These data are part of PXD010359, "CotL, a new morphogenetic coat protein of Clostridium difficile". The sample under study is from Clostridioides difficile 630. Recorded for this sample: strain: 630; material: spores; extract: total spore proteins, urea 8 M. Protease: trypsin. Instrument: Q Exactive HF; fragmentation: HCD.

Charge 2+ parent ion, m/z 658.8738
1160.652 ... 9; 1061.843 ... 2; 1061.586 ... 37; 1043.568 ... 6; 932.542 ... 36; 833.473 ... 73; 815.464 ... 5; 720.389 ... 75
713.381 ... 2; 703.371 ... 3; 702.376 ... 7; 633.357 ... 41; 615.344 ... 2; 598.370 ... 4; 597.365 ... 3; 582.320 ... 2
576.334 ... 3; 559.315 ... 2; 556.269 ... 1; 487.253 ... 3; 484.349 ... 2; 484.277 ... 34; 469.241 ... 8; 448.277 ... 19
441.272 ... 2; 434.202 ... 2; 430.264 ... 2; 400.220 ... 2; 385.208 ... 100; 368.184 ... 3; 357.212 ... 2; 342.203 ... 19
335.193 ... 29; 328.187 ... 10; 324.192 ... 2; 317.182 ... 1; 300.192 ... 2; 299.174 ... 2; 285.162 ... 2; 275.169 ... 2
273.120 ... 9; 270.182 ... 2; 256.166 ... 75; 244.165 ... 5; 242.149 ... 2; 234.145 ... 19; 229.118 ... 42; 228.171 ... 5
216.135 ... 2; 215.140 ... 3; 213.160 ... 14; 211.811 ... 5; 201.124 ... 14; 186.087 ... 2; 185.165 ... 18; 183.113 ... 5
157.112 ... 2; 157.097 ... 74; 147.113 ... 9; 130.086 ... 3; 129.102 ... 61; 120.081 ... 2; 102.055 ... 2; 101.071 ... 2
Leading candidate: (+43.01)-LVEVISGQLTSK [90%]
Molecular formula: C57H101N15O20
Error: -1.3 ppm
Share of listed intensity explained: 95%
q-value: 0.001
Source protein: 3-hydroxybutyryl-CoA dehydrogenase (hbd, P45364)
Location: 147-158
Residues the ladder does not order: none
What each peak is: {"385.208": "b3", "720.389": "y7", "256.166": "b2", "157.097": "b1", "833.473": "y8", "129.102": "a1", "229.118": "int(VE)", "633.357": "y6", "1061.586": "y10", "932.542": "y9", "484.277": "b4", "335.193": "y3", "342.203": "int(EVI)", "234.145": "y2", "448.277": "y4", "185.165": "int(VI-CO)", "201.124": "int(IS)", "213.160": "int(VI)", "328.187": "int(VEV)", "147.113": "y1", "273.120": "int(SGQ)", "1160.652": "y11", "702.376": "y7-H2O", "1043.568": "y10-H2O", "228.171": "a2", "183.113": "int(IS-H2O)", "815.464": "y8-H2O", "597.365": "b5", "576.334": "y5", "215.140": "int(LT)", "130.086": "y1-NH3", "101.071": "Q immonium", "186.087": "int(GQ)", "357.212": "a3", "242.149": "int(QL)", "441.272": "int(VEVI)", "299.174": "int(GQL)", "615.344": "y6-H2O", "102.055": "E immonium", "324.192": "int(EVI-H2O)", "400.220": "int(GQLT)", "216.135": "y2-H2O", "430.264": "y4-H2O", "300.192": "int(VIS)", "559.315": "y5-NH3", "317.182": "y6++"}